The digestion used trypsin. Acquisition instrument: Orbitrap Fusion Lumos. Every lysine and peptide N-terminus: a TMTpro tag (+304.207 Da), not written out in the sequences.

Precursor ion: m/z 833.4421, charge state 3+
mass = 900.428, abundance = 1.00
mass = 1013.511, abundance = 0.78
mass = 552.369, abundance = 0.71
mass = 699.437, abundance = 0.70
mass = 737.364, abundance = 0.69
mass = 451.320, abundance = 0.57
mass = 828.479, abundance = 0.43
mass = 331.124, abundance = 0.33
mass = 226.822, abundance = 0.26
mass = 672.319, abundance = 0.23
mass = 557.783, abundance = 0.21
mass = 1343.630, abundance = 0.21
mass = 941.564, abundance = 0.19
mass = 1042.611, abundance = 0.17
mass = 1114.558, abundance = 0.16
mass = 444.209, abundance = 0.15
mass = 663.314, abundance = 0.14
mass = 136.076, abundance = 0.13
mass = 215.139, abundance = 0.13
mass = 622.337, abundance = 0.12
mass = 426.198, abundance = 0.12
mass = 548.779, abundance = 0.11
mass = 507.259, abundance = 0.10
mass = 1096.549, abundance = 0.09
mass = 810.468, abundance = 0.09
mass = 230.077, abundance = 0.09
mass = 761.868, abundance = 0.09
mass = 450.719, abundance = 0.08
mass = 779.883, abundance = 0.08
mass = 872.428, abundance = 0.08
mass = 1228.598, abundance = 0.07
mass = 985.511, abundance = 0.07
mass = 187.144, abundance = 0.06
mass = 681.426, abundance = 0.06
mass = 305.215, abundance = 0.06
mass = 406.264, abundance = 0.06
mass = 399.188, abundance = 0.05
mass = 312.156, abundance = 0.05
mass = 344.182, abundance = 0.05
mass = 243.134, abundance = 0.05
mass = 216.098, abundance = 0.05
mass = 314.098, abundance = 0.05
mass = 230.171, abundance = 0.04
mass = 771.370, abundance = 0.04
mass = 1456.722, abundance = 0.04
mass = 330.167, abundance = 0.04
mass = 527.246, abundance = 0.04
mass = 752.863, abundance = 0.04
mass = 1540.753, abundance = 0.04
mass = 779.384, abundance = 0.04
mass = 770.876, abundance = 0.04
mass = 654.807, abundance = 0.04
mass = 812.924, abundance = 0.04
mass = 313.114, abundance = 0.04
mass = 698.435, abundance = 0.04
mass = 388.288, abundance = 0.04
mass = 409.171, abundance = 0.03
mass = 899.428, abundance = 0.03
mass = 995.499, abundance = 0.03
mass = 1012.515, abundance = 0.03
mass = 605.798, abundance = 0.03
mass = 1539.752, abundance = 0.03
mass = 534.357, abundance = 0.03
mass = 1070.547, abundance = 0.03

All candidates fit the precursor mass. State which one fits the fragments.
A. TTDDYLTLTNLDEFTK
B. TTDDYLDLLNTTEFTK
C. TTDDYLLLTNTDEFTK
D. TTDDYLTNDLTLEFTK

D fits best. The b and y ion matches total 10 for A, 9 for B, 9 for C and 15 for D.

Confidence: 99%
Peak labels: immonium Y at 136.076 | int LT-CO at 187.144 | int LT at 215.139 | int TN at 216.098 | int ND at 230.077 | int LE at 243.134 | tag ion at 305.215 | int DLT-H2O at 312.156 | int TND-H2O at 313.114 | int DLT at 330.167 | int TND at 331.124 | int TLE at 344.182 | b1 at 406.264 | int LTND at 444.209 | y1 at 451.320 | y2-H2O at 534.357 | y2 at 552.369 | b3 at 622.337 | y3-H2O at 681.426 | y3 at 699.437 | b4 at 737.364 | y4-H2O at 810.468 | y4 at 828.479 | a5 at 872.428 | b5 at 900.428 | y5 at 941.564 | a6 at 985.511 | b6-H2O at 995.499 | b6 at 1013.511 | y6 at 1042.611 | b7-H2O at 1096.549 | b7 at 1114.558 | b8 at 1228.598 | b9 at 1343.630 | b10 at 1456.722 | b11-H2O at 1539.752 | b11-H2O iso1 at 1540.753